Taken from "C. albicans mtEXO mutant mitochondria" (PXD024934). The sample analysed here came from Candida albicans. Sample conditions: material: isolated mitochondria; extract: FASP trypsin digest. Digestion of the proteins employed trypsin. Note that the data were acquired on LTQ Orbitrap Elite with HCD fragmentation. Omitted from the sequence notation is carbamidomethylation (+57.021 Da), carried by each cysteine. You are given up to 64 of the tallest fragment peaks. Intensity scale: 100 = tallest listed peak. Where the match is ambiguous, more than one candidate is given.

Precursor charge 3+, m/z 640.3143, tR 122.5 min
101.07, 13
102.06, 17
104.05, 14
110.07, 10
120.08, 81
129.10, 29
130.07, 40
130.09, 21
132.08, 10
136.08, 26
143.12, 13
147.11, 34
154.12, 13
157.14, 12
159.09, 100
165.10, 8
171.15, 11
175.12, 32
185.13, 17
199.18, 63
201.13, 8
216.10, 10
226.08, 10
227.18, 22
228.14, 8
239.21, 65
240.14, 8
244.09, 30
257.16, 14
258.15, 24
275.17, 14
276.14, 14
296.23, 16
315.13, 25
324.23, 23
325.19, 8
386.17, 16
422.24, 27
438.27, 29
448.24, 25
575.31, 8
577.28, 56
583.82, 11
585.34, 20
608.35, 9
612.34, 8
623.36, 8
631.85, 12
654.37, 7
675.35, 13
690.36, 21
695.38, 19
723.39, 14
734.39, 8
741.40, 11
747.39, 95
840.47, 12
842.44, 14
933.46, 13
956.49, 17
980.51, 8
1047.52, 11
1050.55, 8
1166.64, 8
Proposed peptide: IINEAAMENWGIECIR
Certainty: 0.99
Close rivals: none
Modifications: only the fixed ones
Monoisotopic mass: 1917.9077 Da
Precursor error: +7.0 ppm
Matched intensity: 38%
Cleavages seen: 9 of 15
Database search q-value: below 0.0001
Species: Candida albicans
Precursor neutral mass: 1917.921 Da
Peak identities: imm. W 159.09; y6 747.39; a2 199.18; y4 577.28; y1 175.12; int(NEA) 315.13; y3 448.24; b2 227.18; y5 690.36; imm. E 102.06; int(NEAA) 386.17; imm. M 104.05; y7 933.46; y8 1047.52; b6 612.34